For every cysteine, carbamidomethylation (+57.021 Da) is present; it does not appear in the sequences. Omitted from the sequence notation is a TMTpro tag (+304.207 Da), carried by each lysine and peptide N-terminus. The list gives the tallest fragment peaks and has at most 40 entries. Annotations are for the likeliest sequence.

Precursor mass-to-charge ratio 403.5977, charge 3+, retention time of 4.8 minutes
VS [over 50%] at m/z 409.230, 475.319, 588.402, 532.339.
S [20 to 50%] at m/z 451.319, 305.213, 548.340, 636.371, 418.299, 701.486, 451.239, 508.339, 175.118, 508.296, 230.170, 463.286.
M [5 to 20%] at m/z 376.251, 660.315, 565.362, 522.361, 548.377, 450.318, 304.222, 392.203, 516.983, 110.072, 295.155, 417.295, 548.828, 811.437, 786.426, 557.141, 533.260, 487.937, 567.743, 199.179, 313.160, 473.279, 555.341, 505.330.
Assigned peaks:
| m/z | ion |
|---|---|
| 110.072 | immonium H |
| 175.118 | y1 |
| 305.213 | whole tag |
| 392.203 | y3-17 |
| 409.230 | y3 |
| 475.319 | b2 |
| 508.296 | y4 |
| 588.402 | b3 |
| 701.486 | b4 |
Leading candidate: VAILVPHR, 0.98
Mods: only the fixed ones
Calculated mass: 1207.7726 Da
Mass error: -1.1 ppm
Share of listed intensity explained: 41%
From protein: Beta-1,4-galactosyltransferase 4 (B4GALT4, O60513)
Position in protein: 124-131
Species: Homo sapiens
Neutral mass: 1207.771 Da
Residues the ladder does not order: V1-A2, P6-H7

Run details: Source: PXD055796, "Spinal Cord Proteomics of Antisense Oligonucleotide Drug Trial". Sample species: Homo sapiens. Sample details: run type: fraction series; material: spinal cord tissue; extract: high-pH reversed-phase peptide fraction; fraction: 24. Digestion enzyme: trypsin. Instrument and fragmentation method: Orbitrap Astral, HCD.